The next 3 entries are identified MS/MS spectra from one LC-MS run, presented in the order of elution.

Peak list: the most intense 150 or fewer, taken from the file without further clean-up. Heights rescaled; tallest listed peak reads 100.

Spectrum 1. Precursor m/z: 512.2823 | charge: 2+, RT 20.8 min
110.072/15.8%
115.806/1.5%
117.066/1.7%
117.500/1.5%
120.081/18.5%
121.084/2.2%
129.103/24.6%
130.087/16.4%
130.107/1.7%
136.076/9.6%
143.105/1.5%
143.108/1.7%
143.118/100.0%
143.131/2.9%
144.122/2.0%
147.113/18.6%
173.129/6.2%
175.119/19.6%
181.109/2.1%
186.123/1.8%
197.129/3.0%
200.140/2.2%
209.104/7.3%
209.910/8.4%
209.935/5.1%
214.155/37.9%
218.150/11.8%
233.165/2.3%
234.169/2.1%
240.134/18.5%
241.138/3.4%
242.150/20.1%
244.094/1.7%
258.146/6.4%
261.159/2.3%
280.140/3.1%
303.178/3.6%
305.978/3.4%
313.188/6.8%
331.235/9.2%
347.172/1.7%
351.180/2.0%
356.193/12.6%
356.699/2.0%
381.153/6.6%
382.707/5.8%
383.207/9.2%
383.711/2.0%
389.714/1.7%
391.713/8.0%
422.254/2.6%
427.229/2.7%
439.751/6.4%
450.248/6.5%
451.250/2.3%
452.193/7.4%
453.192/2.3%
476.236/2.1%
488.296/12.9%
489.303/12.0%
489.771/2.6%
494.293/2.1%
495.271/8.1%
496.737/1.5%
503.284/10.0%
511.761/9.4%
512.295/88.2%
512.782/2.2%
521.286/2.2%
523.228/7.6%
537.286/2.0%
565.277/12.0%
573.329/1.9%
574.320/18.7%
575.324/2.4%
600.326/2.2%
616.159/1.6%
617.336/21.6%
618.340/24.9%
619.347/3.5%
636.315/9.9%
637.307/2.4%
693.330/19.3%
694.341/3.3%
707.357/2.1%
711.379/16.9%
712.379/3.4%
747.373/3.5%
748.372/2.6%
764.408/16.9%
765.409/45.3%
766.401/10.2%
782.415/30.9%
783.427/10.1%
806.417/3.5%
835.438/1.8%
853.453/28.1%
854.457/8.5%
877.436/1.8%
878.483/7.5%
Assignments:
147.113	y1
218.150	y2
331.235	y3
503.284	y5
574.320	y6
711.379	y7
356.193	y7^2
782.415	y8
391.713	y8^2
853.453	y9
427.229	y9^2
242.150	b2
313.188	b3
450.248	b4
521.286	b5
693.330	b7
347.172	b7^2
806.417	b8
129.103	y1-18
130.087	y1-17
200.140	y2-18
764.408	y8-18
382.707	y8-18^2
835.438	y9-18
143.118	a1
214.155	a2
422.254	a4
181.109	internal AH-28
209.104	internal AH
244.094	internal AGD
280.140	internal AAH
351.180	internal AAHA
381.153	internal HAGD
110.072	imm H
130.107	y1-18 isotope
144.122	a1 isotope
451.250	b4 isotope
575.324	y6 isotope
712.379	y7 isotope
854.457	y9 isotope
Top hit: [+57.0215]-IAAHAGDIAK
Estimated probability: 85%
Mods: carbamidomethylation on the N-terminus
Bonds covered: 8 of 9
Stretches of unproven order: G6-D7

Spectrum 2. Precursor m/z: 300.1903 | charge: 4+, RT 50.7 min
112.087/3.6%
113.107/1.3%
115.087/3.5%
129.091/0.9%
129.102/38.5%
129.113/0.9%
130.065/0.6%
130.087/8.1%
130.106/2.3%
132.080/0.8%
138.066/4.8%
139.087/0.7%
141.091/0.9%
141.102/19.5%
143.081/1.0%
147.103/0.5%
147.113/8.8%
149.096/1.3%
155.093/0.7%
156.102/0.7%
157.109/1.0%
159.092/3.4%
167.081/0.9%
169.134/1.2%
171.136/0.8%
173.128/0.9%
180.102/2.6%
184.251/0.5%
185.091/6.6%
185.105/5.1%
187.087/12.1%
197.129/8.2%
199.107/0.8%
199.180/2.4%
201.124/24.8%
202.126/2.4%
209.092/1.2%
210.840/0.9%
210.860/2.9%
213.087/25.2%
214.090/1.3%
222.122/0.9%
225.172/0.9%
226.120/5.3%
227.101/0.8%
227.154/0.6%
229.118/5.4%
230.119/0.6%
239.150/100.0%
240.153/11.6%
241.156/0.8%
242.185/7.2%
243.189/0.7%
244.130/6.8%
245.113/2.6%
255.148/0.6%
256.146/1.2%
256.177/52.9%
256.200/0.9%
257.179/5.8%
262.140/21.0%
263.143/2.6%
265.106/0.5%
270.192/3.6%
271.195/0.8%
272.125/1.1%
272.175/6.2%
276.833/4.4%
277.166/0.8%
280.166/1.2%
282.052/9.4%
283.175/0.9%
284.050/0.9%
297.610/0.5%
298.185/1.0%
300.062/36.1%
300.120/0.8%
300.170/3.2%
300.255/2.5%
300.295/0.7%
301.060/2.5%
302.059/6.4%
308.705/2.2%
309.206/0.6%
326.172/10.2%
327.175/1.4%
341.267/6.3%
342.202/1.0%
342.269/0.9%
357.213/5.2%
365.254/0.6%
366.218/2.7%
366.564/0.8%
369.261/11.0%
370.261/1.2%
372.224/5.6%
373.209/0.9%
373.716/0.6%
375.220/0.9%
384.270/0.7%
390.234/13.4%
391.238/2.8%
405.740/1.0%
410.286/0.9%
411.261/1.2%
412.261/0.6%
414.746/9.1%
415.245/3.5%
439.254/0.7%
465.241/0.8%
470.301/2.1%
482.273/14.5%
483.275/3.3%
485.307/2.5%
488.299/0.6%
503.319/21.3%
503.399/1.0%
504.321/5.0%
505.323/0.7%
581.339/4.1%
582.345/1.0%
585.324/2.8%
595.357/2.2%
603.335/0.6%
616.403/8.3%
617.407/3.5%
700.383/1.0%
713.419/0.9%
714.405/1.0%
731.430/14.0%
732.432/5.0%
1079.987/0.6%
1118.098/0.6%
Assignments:
147.113	y1
262.140	y2
390.234	y3
503.319	y4
616.403	y5
308.705	y5^2
731.430	y6
366.218	y6^2
414.746	y7^2
276.833	y7^3
366.564	y9^3
256.177	b2
369.261	b3
581.339	b5
129.102	y1-18
130.087	y1-17
244.130	y2-18
245.113	y2-17
372.224	y3-18
373.209	y3-17
485.307	y4-18
713.419	y6-18
714.405	y6-17
357.213	y6-18^2
405.740	y7-18^2
239.150	b2-17
341.267	a3
185.091	internal PD-28
201.124	internal DI-28
213.087	internal PD
229.118	internal DI
242.185	internal LK
270.192	internal RI
326.172	internal IPD
342.202	internal DIL
439.254	internal IPDI
470.301	internal DILK
482.273	internal RIPD
112.087	imm R-17
129.113	imm R
202.126	internal DI-28 isotope
214.090	internal PD isotope
230.119	internal DI isotope
240.153	b2-17 isotope
241.156	b2-17 2nd isotope
243.189	internal LK isotope
257.179	b2 isotope
263.143	y2 isotope
271.195	internal RI isotope
277.166	y7^3 isotope
309.206	y5^2 isotope
327.175	internal IPD isotope
342.269	a3 isotope
370.261	b3 isotope
391.238	y3 isotope
415.245	y7^2 isotope
483.275	internal RIPD isotope
504.321	y4 isotope
505.323	y4 2nd isotope
582.345	b5 isotope
617.407	y5 isotope
732.432	y6 isotope
Top hit: VRIPDILKDK via the M+1 peak
Estimated probability: 99%
Mods: none
Bonds covered: 9 of 9
Stretches of unproven order: none

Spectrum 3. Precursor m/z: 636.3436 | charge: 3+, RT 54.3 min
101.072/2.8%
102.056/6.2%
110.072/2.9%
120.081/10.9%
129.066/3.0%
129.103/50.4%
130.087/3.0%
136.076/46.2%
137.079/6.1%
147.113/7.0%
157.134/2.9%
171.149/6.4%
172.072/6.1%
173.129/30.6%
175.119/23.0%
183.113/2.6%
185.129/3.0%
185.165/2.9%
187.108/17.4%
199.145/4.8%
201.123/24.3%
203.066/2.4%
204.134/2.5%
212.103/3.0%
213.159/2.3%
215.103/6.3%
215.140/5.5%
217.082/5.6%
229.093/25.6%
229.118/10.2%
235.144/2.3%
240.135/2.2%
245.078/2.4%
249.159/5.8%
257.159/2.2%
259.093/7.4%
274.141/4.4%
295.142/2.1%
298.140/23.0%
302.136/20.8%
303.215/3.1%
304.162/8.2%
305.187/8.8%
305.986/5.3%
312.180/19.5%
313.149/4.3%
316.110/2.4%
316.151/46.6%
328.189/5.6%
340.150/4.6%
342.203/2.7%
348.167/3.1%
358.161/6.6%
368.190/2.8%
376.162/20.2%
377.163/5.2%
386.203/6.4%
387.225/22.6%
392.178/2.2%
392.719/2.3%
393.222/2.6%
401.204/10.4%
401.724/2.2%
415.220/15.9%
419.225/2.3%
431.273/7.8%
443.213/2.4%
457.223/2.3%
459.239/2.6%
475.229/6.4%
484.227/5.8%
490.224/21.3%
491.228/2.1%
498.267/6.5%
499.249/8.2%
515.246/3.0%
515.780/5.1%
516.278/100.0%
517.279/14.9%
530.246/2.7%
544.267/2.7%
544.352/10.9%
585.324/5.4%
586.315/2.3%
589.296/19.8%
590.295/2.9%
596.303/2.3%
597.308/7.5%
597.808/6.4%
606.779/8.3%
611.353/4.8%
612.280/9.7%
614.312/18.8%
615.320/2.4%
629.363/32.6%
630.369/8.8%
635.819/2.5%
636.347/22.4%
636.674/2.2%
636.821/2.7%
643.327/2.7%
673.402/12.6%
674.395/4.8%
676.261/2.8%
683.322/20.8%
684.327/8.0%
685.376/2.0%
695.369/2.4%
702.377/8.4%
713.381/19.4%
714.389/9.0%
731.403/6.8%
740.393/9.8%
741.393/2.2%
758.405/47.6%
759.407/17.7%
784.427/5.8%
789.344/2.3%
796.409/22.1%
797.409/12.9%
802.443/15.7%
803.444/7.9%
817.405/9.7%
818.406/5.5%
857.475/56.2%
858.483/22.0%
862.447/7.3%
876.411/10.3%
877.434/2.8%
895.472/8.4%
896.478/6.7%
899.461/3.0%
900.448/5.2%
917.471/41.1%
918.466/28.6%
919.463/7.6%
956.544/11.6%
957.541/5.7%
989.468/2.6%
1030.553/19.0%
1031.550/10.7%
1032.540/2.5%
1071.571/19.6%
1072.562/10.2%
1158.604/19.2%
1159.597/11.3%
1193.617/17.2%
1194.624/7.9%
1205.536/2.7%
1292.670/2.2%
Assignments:
175.119	y1
303.215	y2
431.273	y3
544.352	y4
673.402	y5
802.443	y6
401.724	y6^2
917.471	y7
459.239	y7^2
1030.553	y8
515.780	y8^2
1193.617	y9
597.308	y9^2
129.066	b2
257.159	b3
386.203	b4
515.246	b5
614.312	b6
713.381	b7
784.427	y6-18
392.719	y6-18^2
899.461	y7-18
900.448	y7-17
240.135	b3-17
368.190	b4-18
596.303	b6-18
695.369	b7-18
544.267	b10-17^2
101.072	a2
328.189	internal EVV
340.150	internal EEV-18
358.161	internal EEV
102.056	imm E
136.076	imm Y
137.079	imm Y isotope
393.222	y6-18^2 isotope
516.278	y8^2 isotope
597.808	y9^2 isotope
615.320	b6 isotope
714.389	b7 isotope
803.444	y6 isotope
918.466	y7 isotope
919.463	y7 2nd isotope
1031.550	y8 isotope
1194.624	y9 isotope
Top hit: GAKEEVVYLDEELQKR via the M+1 peak
Estimated probability: 90%
Mods: none
Bonds covered: 14 of 15
Stretches of unproven order: G1-A2

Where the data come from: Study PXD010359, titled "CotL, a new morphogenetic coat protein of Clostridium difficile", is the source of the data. The sample was prepared from Clostridioides difficile 630. Conditions of this sample: strain: 630; material: spores; extract: total spore proteins, urea 8 M. Protease for the digest: trypsin. Instrument: Q Exactive HF (fragmentation by HCD).